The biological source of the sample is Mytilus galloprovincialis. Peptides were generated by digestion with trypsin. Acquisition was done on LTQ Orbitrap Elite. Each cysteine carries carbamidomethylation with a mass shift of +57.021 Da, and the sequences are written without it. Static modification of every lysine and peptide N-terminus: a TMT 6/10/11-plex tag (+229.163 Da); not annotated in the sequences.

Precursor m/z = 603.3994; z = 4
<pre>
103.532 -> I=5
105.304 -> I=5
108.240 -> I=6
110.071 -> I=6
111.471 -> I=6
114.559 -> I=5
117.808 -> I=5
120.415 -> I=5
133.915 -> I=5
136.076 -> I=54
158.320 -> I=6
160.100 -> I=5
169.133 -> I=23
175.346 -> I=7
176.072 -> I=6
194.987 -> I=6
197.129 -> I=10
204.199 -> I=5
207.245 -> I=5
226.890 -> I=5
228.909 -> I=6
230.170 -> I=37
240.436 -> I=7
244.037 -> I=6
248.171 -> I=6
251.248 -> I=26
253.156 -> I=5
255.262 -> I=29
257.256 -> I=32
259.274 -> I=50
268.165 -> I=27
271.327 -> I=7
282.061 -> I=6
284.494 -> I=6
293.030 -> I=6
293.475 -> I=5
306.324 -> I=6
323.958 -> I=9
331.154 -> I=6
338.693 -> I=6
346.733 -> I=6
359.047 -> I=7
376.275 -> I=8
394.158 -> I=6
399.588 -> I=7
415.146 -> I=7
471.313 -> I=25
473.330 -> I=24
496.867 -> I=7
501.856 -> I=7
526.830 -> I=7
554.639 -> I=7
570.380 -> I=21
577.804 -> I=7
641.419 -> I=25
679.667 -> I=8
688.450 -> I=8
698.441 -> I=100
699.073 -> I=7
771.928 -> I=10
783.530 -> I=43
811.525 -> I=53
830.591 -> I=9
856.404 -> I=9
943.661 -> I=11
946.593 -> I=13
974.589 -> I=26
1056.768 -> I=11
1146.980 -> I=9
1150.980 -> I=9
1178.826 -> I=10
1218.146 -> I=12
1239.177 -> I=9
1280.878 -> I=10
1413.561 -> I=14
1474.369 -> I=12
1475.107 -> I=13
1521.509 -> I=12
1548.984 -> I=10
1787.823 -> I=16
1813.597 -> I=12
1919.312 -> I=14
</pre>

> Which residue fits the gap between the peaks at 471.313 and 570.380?
Peak-to-peak difference 99.067; matches valine (V), residue mass 99.068.

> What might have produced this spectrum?
#1 LQVAGLYPVAILIKPK (99%)

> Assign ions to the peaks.
- 136.076: immonium Y
- 230.170: intact tag
- 268.165: internal-PVA
- 376.275: y1
- 471.313: b2
- 473.330: y2
- 570.380: b3
- 641.419: b4
- 698.441: b5
- 783.530: a6
- 811.525: b6
- 830.591: y3
- 943.661: y4
- 946.593: a7
- 974.589: b7

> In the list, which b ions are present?
b2, b3, b4, b5, b6 and b7.

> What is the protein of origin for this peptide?
Disks large protein 1 (MGAL_10B041582, A0A8B6ENN7), residues 705 to 720.

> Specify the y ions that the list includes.
y1, y2, y3 and y4.

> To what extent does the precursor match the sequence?
A theoretical m/z of 603.3997 puts the error at -0.4 ppm.